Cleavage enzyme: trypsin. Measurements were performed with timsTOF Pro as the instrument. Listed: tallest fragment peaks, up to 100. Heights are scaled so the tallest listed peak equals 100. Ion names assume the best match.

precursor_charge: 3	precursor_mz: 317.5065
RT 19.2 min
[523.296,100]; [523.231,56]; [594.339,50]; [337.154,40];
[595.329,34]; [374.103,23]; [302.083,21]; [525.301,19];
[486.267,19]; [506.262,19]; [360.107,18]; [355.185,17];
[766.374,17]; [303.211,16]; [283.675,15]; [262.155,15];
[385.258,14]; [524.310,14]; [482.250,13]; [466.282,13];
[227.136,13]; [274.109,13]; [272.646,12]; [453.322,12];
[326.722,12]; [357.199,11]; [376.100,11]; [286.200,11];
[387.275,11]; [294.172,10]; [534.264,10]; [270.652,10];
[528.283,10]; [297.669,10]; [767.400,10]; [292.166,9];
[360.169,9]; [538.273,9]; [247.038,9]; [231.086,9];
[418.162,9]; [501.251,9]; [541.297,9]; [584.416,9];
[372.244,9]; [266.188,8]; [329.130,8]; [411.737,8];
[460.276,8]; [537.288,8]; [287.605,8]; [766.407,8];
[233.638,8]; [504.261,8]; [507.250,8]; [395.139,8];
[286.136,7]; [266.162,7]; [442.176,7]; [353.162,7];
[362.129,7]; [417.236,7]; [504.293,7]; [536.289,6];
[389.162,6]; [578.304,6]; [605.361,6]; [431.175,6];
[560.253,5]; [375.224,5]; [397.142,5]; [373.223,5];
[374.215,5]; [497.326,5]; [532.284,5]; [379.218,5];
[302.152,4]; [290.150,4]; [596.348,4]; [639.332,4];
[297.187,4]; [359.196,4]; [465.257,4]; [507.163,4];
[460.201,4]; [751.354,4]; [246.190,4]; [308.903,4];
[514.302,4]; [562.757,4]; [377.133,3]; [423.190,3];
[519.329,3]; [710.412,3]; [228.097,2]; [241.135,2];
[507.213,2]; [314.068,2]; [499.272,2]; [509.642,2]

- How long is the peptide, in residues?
  A total of 9 residues.

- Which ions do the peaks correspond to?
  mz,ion
303.211,y2 +KR
466.282,y3 +Y
233.638,y3²⁺
523.296,y4 +G
262.155,y4²⁺
594.339,y5 +A
297.669,y5²⁺
355.185,y6²⁺ +D
766.374,y7 +G
286.136,internal IGD

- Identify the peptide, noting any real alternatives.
  - AIGDAGYKR	99%

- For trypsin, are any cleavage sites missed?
  1, located after K8.

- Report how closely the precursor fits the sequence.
  m/z (calc) = 317.5067; error = -0.5 ppm.

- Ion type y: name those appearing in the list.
  y2, y3, y4, y5, y6 and y7.